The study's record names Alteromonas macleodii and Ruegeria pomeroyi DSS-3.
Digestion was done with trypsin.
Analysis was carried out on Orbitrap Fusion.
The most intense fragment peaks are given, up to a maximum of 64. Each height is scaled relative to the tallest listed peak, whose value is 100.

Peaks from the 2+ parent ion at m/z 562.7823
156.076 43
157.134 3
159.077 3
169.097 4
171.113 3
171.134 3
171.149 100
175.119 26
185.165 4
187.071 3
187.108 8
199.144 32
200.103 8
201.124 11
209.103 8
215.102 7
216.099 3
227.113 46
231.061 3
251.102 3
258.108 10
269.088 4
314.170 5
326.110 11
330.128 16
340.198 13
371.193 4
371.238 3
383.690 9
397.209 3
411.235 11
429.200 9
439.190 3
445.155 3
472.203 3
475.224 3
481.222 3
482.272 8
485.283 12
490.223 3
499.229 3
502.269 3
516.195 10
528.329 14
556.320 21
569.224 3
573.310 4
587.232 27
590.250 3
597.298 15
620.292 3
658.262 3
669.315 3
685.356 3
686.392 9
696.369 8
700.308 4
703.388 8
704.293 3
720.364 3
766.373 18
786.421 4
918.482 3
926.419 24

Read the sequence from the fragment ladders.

The precursor's neutral mass is 1123.550 Da, given m/z 562.7823 and charge 2+.

Reading the y ions from the C-terminus, with water plus a proton (19.018) as the start:
y1 156.076: +137.058 = H
y2 227.113: +71.037 = A
y3 340.198: +113.085 = L/I
y4 411.235: +71.037 = A
y5 482.272: +71.037 = A
y6 597.298: +115.026 = D
y7 696.369: +99.071 = V
y9 926.419: +230.050 = a mass that would fit D + D
Delta (MH+ - last y): 198.14 = a mass that would fit V + V

b ladder as read from the N-terminus, with a proton (1.007) as the base:
b2 199.144: +198.137 = a mass that would fit V + V
b3 314.170: +115.026 = D
b4 429.200: +115.030 = D

What the steps support is (198.137 Da)DDVDAALAH; they leave the rest open. Any L could be I.

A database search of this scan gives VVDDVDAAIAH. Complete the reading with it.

VV accounts for the 198.137 gap (calc. 198.137).
Calculated mass 1123.551 Da; observed 1123.550 Da.

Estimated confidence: 99%
Fragment ions:
- 156.076: y1
- 159.077: int. DA-28
- 171.149: a2
- 187.071: int. DA
- 187.108: int. VD-28
- 199.144: b2
- 209.103: y2-18
- 215.102: int. VD
- 227.113: y2
- 231.061: int. DD
- 258.108: int. DAA
- 314.170: b3
- 330.128: int. VDD
- 340.198: y3
- 371.193: int. DAAI
- 411.235: y4
- 429.200: b4
- 445.155: int. DDVD
- 482.272: y5
- 597.298: y6
- 696.369: y7
- 926.419: y9